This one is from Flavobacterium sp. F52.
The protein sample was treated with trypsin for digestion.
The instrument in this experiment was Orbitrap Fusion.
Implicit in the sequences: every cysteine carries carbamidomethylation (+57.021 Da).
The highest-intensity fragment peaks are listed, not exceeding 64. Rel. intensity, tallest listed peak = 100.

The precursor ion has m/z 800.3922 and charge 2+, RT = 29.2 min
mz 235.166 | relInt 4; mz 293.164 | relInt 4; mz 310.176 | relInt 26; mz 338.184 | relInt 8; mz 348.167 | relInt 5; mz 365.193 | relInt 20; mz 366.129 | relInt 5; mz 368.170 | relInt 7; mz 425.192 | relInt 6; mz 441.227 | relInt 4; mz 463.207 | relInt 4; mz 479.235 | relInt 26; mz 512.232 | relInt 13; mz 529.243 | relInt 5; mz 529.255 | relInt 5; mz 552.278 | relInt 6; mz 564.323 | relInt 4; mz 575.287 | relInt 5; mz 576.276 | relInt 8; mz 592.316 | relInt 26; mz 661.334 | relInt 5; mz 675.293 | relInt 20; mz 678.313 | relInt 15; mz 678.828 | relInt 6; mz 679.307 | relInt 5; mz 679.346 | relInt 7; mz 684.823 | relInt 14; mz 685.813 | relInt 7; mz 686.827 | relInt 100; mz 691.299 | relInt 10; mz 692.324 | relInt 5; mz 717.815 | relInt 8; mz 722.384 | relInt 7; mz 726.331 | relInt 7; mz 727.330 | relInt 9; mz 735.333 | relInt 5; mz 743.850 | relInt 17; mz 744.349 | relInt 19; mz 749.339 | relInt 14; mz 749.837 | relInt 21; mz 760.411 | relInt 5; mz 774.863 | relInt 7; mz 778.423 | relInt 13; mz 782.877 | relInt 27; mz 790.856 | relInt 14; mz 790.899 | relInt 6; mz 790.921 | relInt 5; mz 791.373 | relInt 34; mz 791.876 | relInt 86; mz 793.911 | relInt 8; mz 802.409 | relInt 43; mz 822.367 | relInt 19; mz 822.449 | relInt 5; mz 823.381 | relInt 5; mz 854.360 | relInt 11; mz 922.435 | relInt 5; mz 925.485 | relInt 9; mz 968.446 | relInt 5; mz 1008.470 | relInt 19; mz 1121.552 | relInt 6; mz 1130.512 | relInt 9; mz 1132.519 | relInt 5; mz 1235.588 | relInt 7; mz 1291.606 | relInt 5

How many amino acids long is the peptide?
Residues: 13.

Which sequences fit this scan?
LNHNLSVFYSDYK, probability 99%

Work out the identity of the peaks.
310.176 (y2); 348.167 (b3-NH3); 365.193 (b3); 366.129 (YSD internal); 479.235 (b4); 512.232 (y4); 552.278 (y9-H2O^2); 564.323 (a5); 575.287 (b5-NH3); 592.316 (b5); 661.334 (b6-H2O); 675.293 (y5); 678.313 (y11-NH3^2); 679.346 (b6); 686.827 (y11^2); 727.330 (b12^2); 735.333 (y12-NH3^2); 743.850 (y12^2); 744.349 (y12^2 iso1); 760.411 (b7-H2O); 778.423 (b7); 791.373 (p-H2O^2); 791.876 (p-NH3^2); 822.367 (y6); 925.485 (b8); 1008.470 (y8); 1121.552 (y9); 1235.588 (y10)

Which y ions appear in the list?
y2, y4, y5, y6, y8, y9, y10, y11 and y12.